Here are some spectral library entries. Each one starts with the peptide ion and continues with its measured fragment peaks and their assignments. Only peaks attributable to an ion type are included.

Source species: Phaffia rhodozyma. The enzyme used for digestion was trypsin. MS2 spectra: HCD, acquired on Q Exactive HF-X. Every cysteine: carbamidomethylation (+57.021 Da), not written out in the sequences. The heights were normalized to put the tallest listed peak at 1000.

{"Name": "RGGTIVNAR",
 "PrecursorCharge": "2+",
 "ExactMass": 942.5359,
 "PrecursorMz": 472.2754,
 "peaks": [[787.4416, 102, "y8"], [698.3926, 50, "b7"], [584.3508, 66, "b6"], [485.2820, 70, "b5"], [463.7624, 290, "p-NH3^2"], [463.2708, 40, "p-H2O^2"], [246.1558, 83, "y2"], [229.1295, 600, "y2-NH3"], [175.1190, 1000, "y1"], [158.0924, 126, "y1-NH3"], [157.1082, 46, "y1-H2O"], [112.0870, 52, "imm(R-NH3)"]]}
Confidence: probable, 95%

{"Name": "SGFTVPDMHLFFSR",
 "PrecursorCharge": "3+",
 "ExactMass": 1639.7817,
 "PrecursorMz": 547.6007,
 "peaks": [[1149.5475, 182, "y9"], [1052.4980, 53, "y8"], [937.4731, 83, "y7"], [806.4290, 143, "y6"], [669.3710, 240, "y5"], [624.8129, 73, "y10^2"], [575.2784, 629, "y9^2"], [566.2688, 58, "y9-H2O^2"], [556.2871, 217, "y4"], [526.7519, 85, "y8^2"], [481.1849, 55, "PDMH internal"], [469.2387, 140, "y7^2"], [409.2191, 52, "y3"], [403.7181, 102, "y6^2"], [375.1656, 95, "b4-H2O"], [292.1287, 65, "b3"], [145.0605, 58, "b2"], [120.0808, 1000, "imm(F)"], [110.0715, 57, "imm(H)"]]}
Confidence: secure, 99%